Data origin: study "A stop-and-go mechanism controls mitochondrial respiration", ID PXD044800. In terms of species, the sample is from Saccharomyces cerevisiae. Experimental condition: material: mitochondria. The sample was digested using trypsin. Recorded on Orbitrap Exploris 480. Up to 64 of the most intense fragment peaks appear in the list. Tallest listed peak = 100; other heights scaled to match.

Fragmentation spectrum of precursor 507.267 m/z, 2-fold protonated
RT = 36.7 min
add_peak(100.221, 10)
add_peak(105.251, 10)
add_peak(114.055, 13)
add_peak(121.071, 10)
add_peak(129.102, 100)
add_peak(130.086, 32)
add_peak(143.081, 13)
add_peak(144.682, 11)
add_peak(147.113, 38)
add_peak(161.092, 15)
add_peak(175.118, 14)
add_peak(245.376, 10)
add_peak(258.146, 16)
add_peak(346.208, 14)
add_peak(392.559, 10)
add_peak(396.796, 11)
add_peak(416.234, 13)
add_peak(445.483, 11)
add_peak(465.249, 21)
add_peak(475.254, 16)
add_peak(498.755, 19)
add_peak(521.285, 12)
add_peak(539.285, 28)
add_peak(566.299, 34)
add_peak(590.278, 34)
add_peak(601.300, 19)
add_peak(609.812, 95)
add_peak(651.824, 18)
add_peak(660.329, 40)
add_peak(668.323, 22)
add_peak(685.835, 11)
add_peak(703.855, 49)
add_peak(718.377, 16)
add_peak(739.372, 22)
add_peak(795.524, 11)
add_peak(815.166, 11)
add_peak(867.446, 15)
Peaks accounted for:
129.10  y1-18
130.09  y1-17
147.11  y1
258.15  y2-17
346.21  y3
416.23  y7^2
475.25  y4
498.76  parent-17^2
539.29  b5
590.28  y5
668.32  b6
718.38  y6
739.37  b7
Interpretation: [-17.0265]-QALKDEAQK
Assignment confidence: confident, 99%
PTMs: cyclisation to pyroglutamate on the N-terminus
Molecular formula: C43H72N12O16
Monoisotopic mass: 1012.5189 Da
Explained intensity: 44%
Backbone bonds with an ion: 7 of 8
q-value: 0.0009
Protein: Mitochondrial outer membrane protein OM45 (OM45, P16547)
Residues: 352-360
Organism: Saccharomyces cerevisiae
Residues whose order the peaks leave open: Q1-A2